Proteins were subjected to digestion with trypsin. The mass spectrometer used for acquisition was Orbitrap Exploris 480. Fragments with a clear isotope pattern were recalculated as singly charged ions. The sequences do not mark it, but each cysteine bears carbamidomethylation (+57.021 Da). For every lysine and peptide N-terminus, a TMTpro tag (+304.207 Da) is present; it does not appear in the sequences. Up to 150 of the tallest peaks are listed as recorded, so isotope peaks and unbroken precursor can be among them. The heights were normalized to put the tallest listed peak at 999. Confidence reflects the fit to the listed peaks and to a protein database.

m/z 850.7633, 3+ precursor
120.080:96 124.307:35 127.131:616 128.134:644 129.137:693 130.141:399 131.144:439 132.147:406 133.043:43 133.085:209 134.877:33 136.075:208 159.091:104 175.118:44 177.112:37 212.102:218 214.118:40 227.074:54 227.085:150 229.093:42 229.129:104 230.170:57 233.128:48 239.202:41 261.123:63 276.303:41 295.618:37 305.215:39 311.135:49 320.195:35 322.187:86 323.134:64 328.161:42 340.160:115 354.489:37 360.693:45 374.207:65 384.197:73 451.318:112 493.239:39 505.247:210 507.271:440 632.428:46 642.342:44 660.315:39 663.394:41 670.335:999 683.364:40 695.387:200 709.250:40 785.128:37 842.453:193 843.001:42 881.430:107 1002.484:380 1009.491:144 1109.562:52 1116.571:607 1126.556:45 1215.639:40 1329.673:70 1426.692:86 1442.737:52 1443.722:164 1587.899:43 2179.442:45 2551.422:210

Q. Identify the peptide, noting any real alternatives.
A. SDYPNQVNNVLCFPYIFR
Estimated confidence: near certain, 99%

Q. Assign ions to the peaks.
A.
mz,ion
120.080,immonium F
127.131,reporter ion
128.134,reporter ion
129.137,reporter ion
130.141,reporter ion
131.144,reporter ion
132.147,reporter ion
133.043,immonium C(cam)
136.075,immonium Y
175.118,y1
212.102,int(PN)
214.118,int(VN)
229.093,int(NN)
233.128,int(YP-CO)
261.123,int(YP)
305.215,cleaved tag
322.187,y2
328.161,int(VNN)
340.160,int(PNQ)
374.207,int(PYI)
507.271,b2
642.342,a3
670.335,b3
695.387,y5
842.453,y6
881.430,b5
1002.484,y7
1009.491,b6

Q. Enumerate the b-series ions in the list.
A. b2, b3, b5 and b6.